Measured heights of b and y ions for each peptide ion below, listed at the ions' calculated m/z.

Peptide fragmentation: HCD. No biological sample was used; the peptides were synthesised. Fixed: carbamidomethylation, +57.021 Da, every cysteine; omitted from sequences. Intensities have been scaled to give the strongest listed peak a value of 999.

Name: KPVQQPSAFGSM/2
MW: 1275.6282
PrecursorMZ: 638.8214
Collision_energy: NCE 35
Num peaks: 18
150.058 999 y1
226.155 80 b2
237.090 639 y2
294.112 130 y3
325.223 110 b3
383.216 30 b7²⁺
418.735 40 b8²⁺
441.180 70 y4
492.269 30 b9²⁺
520.780 30 b10²⁺
581.341 260 b5
678.393 10 b6
696.302 90 y7
765.425 80 b7
836.462 450 b8
983.531 200 b9
1040.552 140 b10
1127.584 70 b11

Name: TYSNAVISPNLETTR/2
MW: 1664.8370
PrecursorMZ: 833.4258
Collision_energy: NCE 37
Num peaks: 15
175.119 120 y1
265.118 150 b2
276.167 30 y2
352.150 30 b3
377.214 100 y3
506.257 40 y4
537.230 100 b5
636.299 20 b6
830.437 490 y7
917.469 719 y8
1030.553 999 y9
1129.621 430 y10
1200.658 170 y11
1314.701 60 y12
1401.733 150 y13

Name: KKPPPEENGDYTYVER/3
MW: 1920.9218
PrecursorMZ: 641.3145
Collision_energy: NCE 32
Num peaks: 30
129.102 919 b2²⁺
175.119 350 y1
226.155 30 b4²⁺
257.197 310 b2
283.650 30 y4²⁺
304.162 190 y2
339.203 20 b6²⁺
354.250 120 b3
403.230 400 y3
403.724 40 b7²⁺
415.706 30 y6²⁺
451.303 30 b4
460.745 30 b8²⁺
489.256 50 b9²⁺
546.770 170 b10²⁺
566.293 969 y4
628.301 50 b11²⁺
667.341 999 y5
678.825 80 b12²⁺
736.320 180 y12²⁺
784.847 869 y13²⁺
830.404 789 y6
833.373 739 y14²⁺
897.421 50 y15²⁺
945.431 230 y7
1002.453 480 y8
1092.532 110 b10
1116.496 270 y9
1245.538 100 y10
1471.634 100 y12

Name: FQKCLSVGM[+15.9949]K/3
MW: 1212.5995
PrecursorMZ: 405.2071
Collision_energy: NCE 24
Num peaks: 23
147.113 130 y1
225.623 90 y4²⁺
269.139 80 y5²⁺
276.134 300 b2
282.634 120 b4²⁺
294.148 80 y2
325.681 380 y6²⁺
339.176 50 b5²⁺
351.170 999 y3
382.692 120 b6²⁺
404.229 50 b3
405.696 30 y7²⁺
432.226 30 b7²⁺
450.238 729 y4
460.737 50 b8²⁺
469.744 669 y8²⁺
533.773 230 y9²⁺
537.270 949 y5
564.260 350 b4
650.354 120 y6
677.344 70 b5
764.376 90 b6
810.385 160 y7

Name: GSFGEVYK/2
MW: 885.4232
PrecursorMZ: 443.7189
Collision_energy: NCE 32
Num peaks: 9
145.061 170 b2
147.113 190 y1
310.176 450 y2
371.692 130 y6²⁺
409.245 170 y3
415.208 10 y7²⁺
538.287 110 y4
595.309 999 y5
742.377 440 y6

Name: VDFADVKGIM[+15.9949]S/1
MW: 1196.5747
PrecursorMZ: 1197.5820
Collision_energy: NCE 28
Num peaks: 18
215.103 30 b2
253.085 40 y2
362.171 120 b3
366.169 10 y3
423.191 30 y4
433.208 200 b4
548.235 999 b5
551.286 929 y5
647.304 659 b6
650.354 500 y6
765.381 140 y7
775.398 130 b7
832.420 659 b8
836.418 60 y8
945.504 949 b9
983.487 260 y9
1092.539 250 b10
1098.514 30 y10

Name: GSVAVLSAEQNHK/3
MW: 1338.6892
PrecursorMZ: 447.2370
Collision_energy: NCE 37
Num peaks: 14
145.061 170 b2
147.113 190 y1
244.129 130 b3
284.172 370 y2
315.166 60 b4
363.680 90 y6²⁺
398.215 270 y3
407.196 170 y7²⁺
463.738 130 y8²⁺
526.273 150 y4
655.316 260 y5
726.353 450 y6
813.385 999 y7
926.469 340 y8

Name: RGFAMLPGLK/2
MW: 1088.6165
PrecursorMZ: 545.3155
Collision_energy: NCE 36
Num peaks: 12
147.113 629 y1
260.197 220 y2
317.218 130 y3
338.684 20 b6²⁺
414.271 739 y4
432.235 100 b4
527.355 20 y5
563.276 549 b5
676.360 999 b6
773.413 20 b7
830.434 989 b8
943.518 280 b9

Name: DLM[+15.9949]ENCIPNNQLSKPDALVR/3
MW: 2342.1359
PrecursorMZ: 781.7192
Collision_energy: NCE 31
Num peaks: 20
175.119 110 y1
229.118 90 b2
274.187 20 y2
376.154 150 b3
458.309 160 y4
505.196 40 b4
619.239 50 b5
620.854 70 y11²⁺
670.388 350 y6
677.875 50 y12²⁺
726.402 999 y13²⁺
779.270 50 b6
798.483 70 y7
862.959 80 y15²⁺
885.515 190 y8
919.981 70 y16²⁺
984.502 70 y17²⁺
998.599 110 y9
1126.658 20 y10
1451.797 130 y13

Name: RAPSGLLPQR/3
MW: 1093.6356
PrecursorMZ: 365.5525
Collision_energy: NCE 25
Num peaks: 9
175.119 100 y1
200.619 180 y3²⁺
257.161 30 y4²⁺
303.178 50 y2
400.230 999 y3
469.252 350 b5
513.314 120 y4
582.336 759 b6
695.420 50 b7

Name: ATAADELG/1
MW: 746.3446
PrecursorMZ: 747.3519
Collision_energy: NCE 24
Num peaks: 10
173.092 50 b2
189.123 30 y2
244.129 80 b3
315.166 140 b4
430.193 250 b5
433.193 80 y4
504.230 90 y5
559.236 659 b6
575.267 160 y6
672.320 999 b7